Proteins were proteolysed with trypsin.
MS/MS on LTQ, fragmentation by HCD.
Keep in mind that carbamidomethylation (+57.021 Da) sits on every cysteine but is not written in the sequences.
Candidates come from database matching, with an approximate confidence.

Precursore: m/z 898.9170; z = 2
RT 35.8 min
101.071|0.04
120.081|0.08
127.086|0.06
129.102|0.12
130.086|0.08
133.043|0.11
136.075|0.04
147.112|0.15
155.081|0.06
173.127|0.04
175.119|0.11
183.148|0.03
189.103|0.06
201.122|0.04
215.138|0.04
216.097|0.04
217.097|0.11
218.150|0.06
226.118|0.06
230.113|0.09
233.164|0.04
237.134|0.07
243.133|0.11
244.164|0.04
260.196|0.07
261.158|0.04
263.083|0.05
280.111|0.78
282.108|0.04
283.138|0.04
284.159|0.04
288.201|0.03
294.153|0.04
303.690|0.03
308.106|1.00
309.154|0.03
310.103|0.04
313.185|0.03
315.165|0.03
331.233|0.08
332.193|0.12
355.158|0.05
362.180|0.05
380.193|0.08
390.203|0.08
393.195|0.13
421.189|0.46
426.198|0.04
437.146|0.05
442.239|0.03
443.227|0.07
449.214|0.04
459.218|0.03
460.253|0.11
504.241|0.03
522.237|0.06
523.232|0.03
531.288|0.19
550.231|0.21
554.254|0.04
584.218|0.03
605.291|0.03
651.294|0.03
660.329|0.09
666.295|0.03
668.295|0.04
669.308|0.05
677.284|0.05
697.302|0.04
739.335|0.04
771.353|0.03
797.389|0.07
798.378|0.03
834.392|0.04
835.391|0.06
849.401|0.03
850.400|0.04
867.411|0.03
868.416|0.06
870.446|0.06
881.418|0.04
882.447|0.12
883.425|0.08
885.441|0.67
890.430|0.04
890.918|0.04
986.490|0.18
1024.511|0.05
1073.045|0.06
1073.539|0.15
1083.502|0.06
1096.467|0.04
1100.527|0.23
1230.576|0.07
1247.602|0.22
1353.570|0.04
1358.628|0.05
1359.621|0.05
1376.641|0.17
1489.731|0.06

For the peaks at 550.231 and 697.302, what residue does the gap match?
Spacing 147.071 -> phenylalanine (F), residue mass 147.068.

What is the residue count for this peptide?
The peptide is 15 residues long.

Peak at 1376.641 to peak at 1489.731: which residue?
The peaks are 113.090 apart, matching leucine or isoleucine (L/I) with residue mass 113.084.

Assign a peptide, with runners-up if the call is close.
CFIEFNTPQEAQNAK
Confidence in the match: 99%

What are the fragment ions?
- 147.11: y1
- 218.15: y2
- 332.19: y3
- 460.25: y4
- 531.29: y5
- 660.33: y6
- 885.44: y8
- 443.23: y8++
- 986.49: y9
- 1100.53: y10
- 1247.60: y11
- 1376.64: y12
- 1489.73: y13
- 308.11: b2
- 421.19: b3
- 550.23: b4
- 697.30: b5
- 129.10: y1-H2O
- 130.09: y1-NH3
- 201.12: y2-NH3
- 315.17: y3-NH3
- 442.24: y4-H2O
- 868.42: y8-NH3
- 1083.50: y10-NH3
- 1230.58: y11-NH3
- 1358.63: y12-H2O
- 1359.62: y12-NH3
- 133.04: a1
- 280.11: a2
- 393.20: a3
- 522.24: a4
- 669.31: a5
- 215.14: IE-CO internal
- 216.10: NT internal
- 226.12: PQ internal
- 233.16: FI-CO internal
- 243.13: IE internal
- 261.16: FI internal
- 355.16: PQE internal
- 390.20: FIE internal
- 426.20: PQEA internal
- 504.24: IEFN internal
- 554.25: PQEAQ internal
- 668.30: PQEAQN internal
- 101.07: immonium Q
- 120.08: immonium F

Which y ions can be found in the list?
y1, y2, y3, y4, y5, y6, y8, y9, y10, y11, y12 and y13.

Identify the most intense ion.
The ion b2 gives the peak at m/z 308.106; it corresponds to the first 2 residues (CF), charge 1+.